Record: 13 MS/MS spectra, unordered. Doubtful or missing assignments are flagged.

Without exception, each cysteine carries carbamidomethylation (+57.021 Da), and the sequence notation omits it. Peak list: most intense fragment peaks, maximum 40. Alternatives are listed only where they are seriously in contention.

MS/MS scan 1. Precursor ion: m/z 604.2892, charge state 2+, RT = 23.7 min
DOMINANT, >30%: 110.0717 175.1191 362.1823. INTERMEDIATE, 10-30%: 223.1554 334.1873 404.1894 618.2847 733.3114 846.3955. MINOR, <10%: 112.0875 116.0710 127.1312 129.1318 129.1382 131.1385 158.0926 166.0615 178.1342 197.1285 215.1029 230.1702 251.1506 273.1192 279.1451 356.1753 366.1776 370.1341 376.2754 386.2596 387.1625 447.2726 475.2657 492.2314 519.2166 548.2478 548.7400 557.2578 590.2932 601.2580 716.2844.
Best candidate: [Gln->pyro-Glu]-QIHLDVDNDR - almost certain
Error: +0.8 ppm | Bonds covered: 7 of 9 | Species: Homo sapiens
Annotation: 110.0717: H immonium | 362.1823: b3 | 175.1191: y1 | 733.3114: y6 | 404.1894: y3 | 618.2847: y5 | 334.1873: a3 | 846.3955: y7 | 223.1554: int(IH-CO) | 590.2932: b5 | 251.1506: int(IH) | 519.2166: y4 | 197.1285: a2 | 387.1625: y3-NH3 | 492.2314: y8++ | 475.2657: b4 | 158.0926: y1-NH3 | 112.0875: R-NH3 immonium | 366.1776: int(HLD) | 273.1192: y2-NH3 | 447.2726: a4 | 601.2580: y5-NH3 | 215.1029: int(DV) | 716.2844: y6-NH3

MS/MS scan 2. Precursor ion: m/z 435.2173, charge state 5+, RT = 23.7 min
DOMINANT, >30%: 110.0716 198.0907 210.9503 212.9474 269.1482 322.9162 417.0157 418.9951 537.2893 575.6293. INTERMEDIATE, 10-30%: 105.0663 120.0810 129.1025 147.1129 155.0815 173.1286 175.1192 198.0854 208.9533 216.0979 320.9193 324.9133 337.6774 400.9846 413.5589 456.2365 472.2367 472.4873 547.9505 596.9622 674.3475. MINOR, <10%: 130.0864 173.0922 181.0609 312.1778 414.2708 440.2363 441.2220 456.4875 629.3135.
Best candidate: SQAPM[Oxidation]FRPDTTHLHPQHR - almost certain
Error: +2.7 ppm | Bonds covered: 9 of 17 | Species: Homo sapiens
Annotation: 110.0716: H immonium | 537.2893: y4 | 269.1482: y4++ | 175.1192: y1 | 216.0979: b2 | 674.3475: y5 | 596.9622: y14+++ | 337.6774: y5++ | 120.0810: F immonium | 547.9505: y13+++ | 198.0854: b2-H2O | 629.3135: y15+++ | 440.2363: y3 | 312.1778: y2

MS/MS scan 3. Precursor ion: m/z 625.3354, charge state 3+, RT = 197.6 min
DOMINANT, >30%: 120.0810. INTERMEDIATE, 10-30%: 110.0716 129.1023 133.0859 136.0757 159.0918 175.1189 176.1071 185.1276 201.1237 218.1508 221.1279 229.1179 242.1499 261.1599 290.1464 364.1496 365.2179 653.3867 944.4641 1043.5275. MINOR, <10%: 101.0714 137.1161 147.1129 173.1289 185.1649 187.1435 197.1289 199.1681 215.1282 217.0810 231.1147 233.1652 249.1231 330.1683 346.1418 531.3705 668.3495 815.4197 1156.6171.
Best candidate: FTDLLQLVEFHQLN[Deamidated]R - highly likely
Error: +5.8 ppm | Bonds covered: 9 of 14 | Species: Homo sapiens
Annotation: 120.0810: F immonium | 110.0716: H immonium | 201.1237: int(DL-CO) | 175.1189: y1 | 242.1499: int(LQ) | 221.1279: a2 | 229.1179: int(DL) | 364.1496: b3 | 944.4641: y7 | 290.1464: y2 | 1043.5275: y8 | 815.4197: y6 | 1156.6171: y9 | 668.3495: y5 | 217.0810: int(TD) | 101.0714: Q immonium | 231.1147: b2-H2O | 249.1231: b2 | 346.1418: b3-H2O | 330.1683: int(TDL)

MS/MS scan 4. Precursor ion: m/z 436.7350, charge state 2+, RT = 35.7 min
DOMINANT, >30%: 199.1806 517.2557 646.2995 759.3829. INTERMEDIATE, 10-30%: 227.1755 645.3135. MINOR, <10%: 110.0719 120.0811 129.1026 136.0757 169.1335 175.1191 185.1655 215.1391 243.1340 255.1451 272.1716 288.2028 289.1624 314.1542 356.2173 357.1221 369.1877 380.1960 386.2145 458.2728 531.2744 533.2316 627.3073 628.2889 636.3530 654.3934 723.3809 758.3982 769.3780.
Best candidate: ILQ[Deamidated]MNPR - almost certain
Error: -3.6 ppm | Bonds covered: 6 of 6
Annotation: 646.2995: y5 | 199.1806: a2 | 759.3829: y6 | 517.2557: y4 | 227.1755: b2 | 272.1716: y2 | 255.1451: y2-NH3 | 386.2145: y3 | 175.1191: y1 | 369.1877: y3-NH3 | 243.1340: int(LQ[Deamidated]) | 215.1391: int(LQ[Deamidated]-CO) | 380.1960: y6++ | 356.2173: b3

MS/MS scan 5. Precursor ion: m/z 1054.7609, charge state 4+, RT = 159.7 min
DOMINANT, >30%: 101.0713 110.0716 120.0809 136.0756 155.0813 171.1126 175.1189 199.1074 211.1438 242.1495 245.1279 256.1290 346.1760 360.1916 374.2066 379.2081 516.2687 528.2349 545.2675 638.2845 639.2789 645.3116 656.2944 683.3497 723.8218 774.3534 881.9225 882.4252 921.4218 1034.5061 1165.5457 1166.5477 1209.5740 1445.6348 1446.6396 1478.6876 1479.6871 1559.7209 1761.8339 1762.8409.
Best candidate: TPFVTHPGYDTGN[Deamidated]GIQLPGTSGQQPSVGQQMIFEEHGFR - more likely than not; else TPFVTHPGYDTGNGIQLPGTSGQQPSVGQ[Deamidated]QMIFEEHGFR - less likely; else TPFVTHPGYDTGNGIQLPGTSGQQPSVGQQ[Deamidated]MIFEEHGFR - less likely
Annotation (first sequence): 921.4218: y7 | 1762.8409: y15 M+1 | 516.2687: y4 | 1479.6871: y12 M+1 | 101.0713: Q immonium | 379.2081: y3 | 645.3116: y5 | 120.0809: F immonium | 171.1126: a2 | 1446.6396: b14 M+1 | 1761.8339: y15 | 1478.6876: y12 | 1034.5061: y8 | 175.1189: y1 | 346.1760: b3 | 110.0716: H immonium | 774.3534: y6 | 1445.6348: b14 | 1166.5477: y9 M+1 | 199.1074: b2 | 242.1495: int(IQ) | 155.0813: int(PG) | 136.0756: Y immonium | 1165.5457: y9 | 256.1290: int(PGT) | 683.3497: b6 | 211.1438: int(LP) | 245.1279: int(PF)

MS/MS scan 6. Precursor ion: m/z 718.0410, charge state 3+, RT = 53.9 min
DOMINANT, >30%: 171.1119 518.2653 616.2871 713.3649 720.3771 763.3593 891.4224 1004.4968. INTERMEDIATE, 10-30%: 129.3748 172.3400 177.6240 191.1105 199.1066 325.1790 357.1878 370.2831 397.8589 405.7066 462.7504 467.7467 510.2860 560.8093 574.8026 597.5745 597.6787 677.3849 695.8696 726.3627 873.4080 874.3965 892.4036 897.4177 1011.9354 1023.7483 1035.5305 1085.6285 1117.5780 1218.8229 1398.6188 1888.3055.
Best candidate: TPPKAAM[Oxidation]PPQIIQFPEDQK - highly likely
Error: -1.0 ppm | Bonds covered: 8 of 18 | Species: Homo sapiens
Annotation: 616.2871: y5 | 1004.4968: y8 | 713.3649: b7 | 763.3593: y6 | 720.3771: y12++ | 518.2653: b10++ | 891.4224: y7 | 171.1119: a2 | 874.3965: y7-NH3 | 199.1066: b2 | 1117.5780: y9 | 873.4080: y7-H2O | 574.8026: b11++ | 1035.5305: b10 | 357.1878: b7++ | 405.7066: b8++

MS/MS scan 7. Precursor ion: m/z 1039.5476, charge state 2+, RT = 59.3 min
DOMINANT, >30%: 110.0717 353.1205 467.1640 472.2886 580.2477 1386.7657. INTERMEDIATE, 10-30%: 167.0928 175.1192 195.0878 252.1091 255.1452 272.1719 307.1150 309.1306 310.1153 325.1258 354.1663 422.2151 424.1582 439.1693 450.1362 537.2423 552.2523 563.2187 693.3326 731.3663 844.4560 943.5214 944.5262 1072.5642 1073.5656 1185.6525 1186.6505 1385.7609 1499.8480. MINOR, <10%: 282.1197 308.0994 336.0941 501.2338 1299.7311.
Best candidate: [Carbamyl]-DGHNLISLLEVLSGDSLPR - almost certain
Error: +0.1 ppm | Bonds covered: 12 of 18 | Species: Homo sapiens
Annotation: 467.1640: b4 | 110.0717: H immonium | 580.2477: b5 | 472.2886: y4 | 353.1205: b3 | 325.1258: a3 | 255.1452: y2-NH3 | 272.1719: y2 | 309.1306: int(GHN) | 450.1362: b4-NH3 | 1385.7609: y13 | 552.2523: a5 | 195.0878: int(GH) | 252.1091: int(HN) | 439.1693: a4 | 167.0928: int(GH-CO) | 1073.5656: y10 M+1 | 563.2187: b5-NH3 | 175.1192: y1 | 1185.6525: y11 | 944.5262: y9 M+1 | 943.5214: y9 | 844.4560: y8 | 693.3326: b6 | 422.2151: int(GHNL) | 731.3663: y7 | 1072.5642: y10

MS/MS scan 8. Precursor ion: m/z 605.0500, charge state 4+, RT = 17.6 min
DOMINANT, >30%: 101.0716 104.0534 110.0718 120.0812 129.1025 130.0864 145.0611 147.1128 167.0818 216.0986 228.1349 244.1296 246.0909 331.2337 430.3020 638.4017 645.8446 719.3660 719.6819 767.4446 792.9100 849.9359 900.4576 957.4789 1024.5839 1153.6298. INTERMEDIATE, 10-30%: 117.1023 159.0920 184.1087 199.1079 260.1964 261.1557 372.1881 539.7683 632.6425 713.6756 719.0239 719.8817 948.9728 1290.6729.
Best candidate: SGVQMNTNFFHESGLEAHVALK picked at isotope +1 - highly likely
Bonds covered: 16 of 21 | Species: Homo sapiens
Annotation: 110.0718: H immonium | 129.1025: y1-H2O | 244.1296: b3 | 900.4576: y16++ | 957.4789: y17++ | 147.1128: y1 | 104.0534: M immonium | 101.0716: Q immonium | 645.8446: y12++ | 120.0812: F immonium | 1024.5839: y10 | 849.9359: y15++ | 331.2337: y3 | 792.9100: y14++ | 228.1349: int(VQ) | 130.0864: y1-NH3 | 216.0986: int(NT) | 145.0611: b2 | 430.3020: y4 | 767.4446: y7 | 1153.6298: y11 | 638.4017: y6 | 246.0909: int(MN) | 948.9728: y17-NH3++ | 372.1881: b4 | 260.1964: y2 | 1290.6729: y12

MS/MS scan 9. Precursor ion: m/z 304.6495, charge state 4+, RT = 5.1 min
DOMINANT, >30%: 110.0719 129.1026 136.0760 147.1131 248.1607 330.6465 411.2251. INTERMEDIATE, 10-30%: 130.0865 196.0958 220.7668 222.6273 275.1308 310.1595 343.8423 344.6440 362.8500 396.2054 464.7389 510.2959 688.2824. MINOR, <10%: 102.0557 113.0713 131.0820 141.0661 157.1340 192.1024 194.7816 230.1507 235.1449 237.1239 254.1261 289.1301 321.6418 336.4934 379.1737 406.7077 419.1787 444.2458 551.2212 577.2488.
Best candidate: EGTHGSHVYTK - almost certain
Error: +0.7 ppm | Bonds covered: 8 of 10 | Species: Homo sapiens
Annotation: 110.0719: H immonium | 129.1026: y1-H2O | 136.0760: Y immonium | 147.1131: y1 | 411.2251: y3 | 248.1607: y2 | 130.0865: y1-NH3 | 310.1595: y8+++ | 362.8500: y10+++ | 344.6440: b7-H2O++ | 396.2054: y7++ | 688.2824: b7-H2O | 510.2959: y4 | 464.7389: y8++ | 343.8423: y9+++ | 102.0557: a1 | 230.1507: y2-H2O | 551.2212: b6-H2O | 419.1787: int(HGSH)

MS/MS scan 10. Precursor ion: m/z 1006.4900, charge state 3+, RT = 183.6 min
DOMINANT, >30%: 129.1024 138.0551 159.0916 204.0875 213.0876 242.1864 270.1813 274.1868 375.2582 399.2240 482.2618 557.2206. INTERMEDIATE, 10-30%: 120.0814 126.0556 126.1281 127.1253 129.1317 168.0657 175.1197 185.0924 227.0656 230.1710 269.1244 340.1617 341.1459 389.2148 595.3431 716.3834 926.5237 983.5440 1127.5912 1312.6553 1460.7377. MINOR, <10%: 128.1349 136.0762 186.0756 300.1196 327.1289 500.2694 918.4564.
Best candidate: QLGCGWAMSAPGNARFGQGSGPIVLDDVR picked at isotope +1 - more likely than not; else QLGCGWAMSAPGNARFGQ[Deamidated]GSGPIVLDDVR - less likely
Species: Homo sapiens
Annotation (first sequence): 274.1868: y2 | 159.0916: W immonium | 340.1617: int(APGN) | 1127.5912: y11 | 269.1244: int(PGN) | 389.2148: y3 | 175.1197: y1 | 1312.6553: y13 | 983.5440: y9 | 120.0814: F immonium | 926.5237: y8 | 716.3834: y6

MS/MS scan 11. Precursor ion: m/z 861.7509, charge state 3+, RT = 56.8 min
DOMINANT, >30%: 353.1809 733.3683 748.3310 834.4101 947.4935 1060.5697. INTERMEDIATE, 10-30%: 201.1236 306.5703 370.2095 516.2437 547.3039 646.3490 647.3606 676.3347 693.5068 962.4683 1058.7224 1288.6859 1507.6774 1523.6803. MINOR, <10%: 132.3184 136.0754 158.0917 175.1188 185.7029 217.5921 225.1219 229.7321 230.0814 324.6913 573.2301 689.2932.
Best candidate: QIQYLDSM[Oxidation]NGEDLLLTGEVSWR - highly likely
Error: -0.5 ppm | Bonds covered: 10 of 21 | Species: Homo sapiens
Annotation: 733.3683: y6 | 947.4935: y8 | 834.4101: y7 | 353.1809: b3-NH3 | 1060.5697: y9 | 646.3490: b5 | 1288.6859: y11 | 370.2095: b3 | 516.2437: b4-NH3 | 547.3039: y4 | 1523.6803: b13 | 676.3347: y5 | 175.1188: y1 | 225.1219: b2-NH3 | 158.0917: y1-NH3 | 136.0754: Y immonium

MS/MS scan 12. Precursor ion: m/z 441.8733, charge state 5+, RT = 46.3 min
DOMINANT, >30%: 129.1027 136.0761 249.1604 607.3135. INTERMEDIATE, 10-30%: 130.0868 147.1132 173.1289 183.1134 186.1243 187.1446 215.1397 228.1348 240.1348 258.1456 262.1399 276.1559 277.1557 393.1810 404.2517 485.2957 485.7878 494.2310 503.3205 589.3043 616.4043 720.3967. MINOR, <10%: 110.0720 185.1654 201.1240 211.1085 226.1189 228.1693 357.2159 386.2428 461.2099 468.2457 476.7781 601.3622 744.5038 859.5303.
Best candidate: LNVHKVTVLTLQDKIVKEK - almost certain
Error: +2.0 ppm | Bonds covered: 9 of 18 | Species: Homo sapiens
Annotation: 129.1027: y1-H2O | 503.3205: y4 | 228.1348: b2 | 258.1456: y2-H2O | 147.1132: y1 | 485.7878: y8-NH3++ | 276.1559: y2 | 616.4043: y5 | 404.2517: y3 | 130.0868: y1-NH3 | 485.2957: y8-H2O++ | 859.5303: y7 | 744.5038: y6 | 601.3622: y10++ | 110.0720: H immonium | 211.1085: b2-NH3 | 386.2428: y3-H2O | 357.2159: int(DKI)
Probably co-isolated: YLLTMDK, charge 2, m/z 442.23; its peaks: 262.1399: y2 | 277.1557: b2 | 393.1810: y3 | 494.2310: y4 | 607.3135: y5 | 720.3967: y6

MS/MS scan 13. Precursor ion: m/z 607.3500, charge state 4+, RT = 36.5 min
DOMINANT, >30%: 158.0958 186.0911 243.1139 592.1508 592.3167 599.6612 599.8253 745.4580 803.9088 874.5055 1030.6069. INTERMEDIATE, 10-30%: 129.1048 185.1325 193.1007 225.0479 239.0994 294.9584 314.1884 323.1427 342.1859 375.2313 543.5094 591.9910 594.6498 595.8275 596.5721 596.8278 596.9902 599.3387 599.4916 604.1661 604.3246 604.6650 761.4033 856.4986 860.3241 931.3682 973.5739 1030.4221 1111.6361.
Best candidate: [Carbamyl]-TLKIPAMTIAKNAGVEGSLIVEK - about even
Annotation: 874.5055: y8 | 599.8253: y12-NH3++ | 745.4580: y7 | 973.5739: y9 | 375.2313: y3 | 599.3387: y12-H2O++

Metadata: Sample from Homo sapiens. The digestion used trypsin. The peptide ions were fragmented by HCD.